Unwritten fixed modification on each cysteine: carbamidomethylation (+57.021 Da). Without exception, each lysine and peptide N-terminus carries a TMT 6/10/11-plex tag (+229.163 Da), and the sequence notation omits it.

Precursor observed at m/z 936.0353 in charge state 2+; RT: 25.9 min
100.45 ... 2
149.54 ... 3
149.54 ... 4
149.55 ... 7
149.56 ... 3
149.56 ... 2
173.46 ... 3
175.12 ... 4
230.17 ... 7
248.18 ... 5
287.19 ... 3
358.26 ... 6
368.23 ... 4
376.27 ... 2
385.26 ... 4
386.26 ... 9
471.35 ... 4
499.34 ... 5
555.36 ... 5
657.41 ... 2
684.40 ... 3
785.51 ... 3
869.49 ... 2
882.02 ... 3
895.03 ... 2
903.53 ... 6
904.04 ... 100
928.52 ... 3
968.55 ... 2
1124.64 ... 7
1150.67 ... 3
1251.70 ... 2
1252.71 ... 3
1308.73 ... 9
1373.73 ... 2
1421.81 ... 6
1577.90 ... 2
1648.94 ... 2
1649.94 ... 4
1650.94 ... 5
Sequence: GVIGTM(+15.99)VVNAEGIPIR [99%]
Modified residues: oxidation on M6
Monoisotopic mass: 1870.0549 Da
Precursor mass error: +0.6 ppm
Explained intensity: 72%
From protein: Dynein light chain roadblock-type 2 (DYNLRB2, Q8TF09)
Taxon: Homo sapiens
Neutral mass: 1870.056 Da
Order taken from the database: G4-T5, M6-V7, N9-A10, P14-I15
Labelled peaks: 175.12 is y1, 230.17 is whole tag, 287.19 is b1, 358.26 is a2, 368.23 is y3-NH3, 385.26 is y3, 386.26 is b2, 471.35 is a3, 499.34 is b3, 555.36 is y5, 657.41 is b5, 684.40 is y6, 869.49 is y8, 904.04 is p-CH4SO^2, 968.55 is y9, 1251.70 is y12-CH4SO, 1252.71 is b11-CH4SO, 1308.73 is y13-CH4SO, 1373.73 is b12, 1421.81 is y14-CH4SO

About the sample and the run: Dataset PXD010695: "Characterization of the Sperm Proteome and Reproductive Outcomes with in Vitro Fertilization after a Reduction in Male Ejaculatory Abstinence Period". This sample is of Homo sapiens origin. Recorded for this sample: material: sperm from semen; clinical group: normal. Digested with trypsin. The spectra come from Orbitrap Fusion, and fragmentation was by HCD.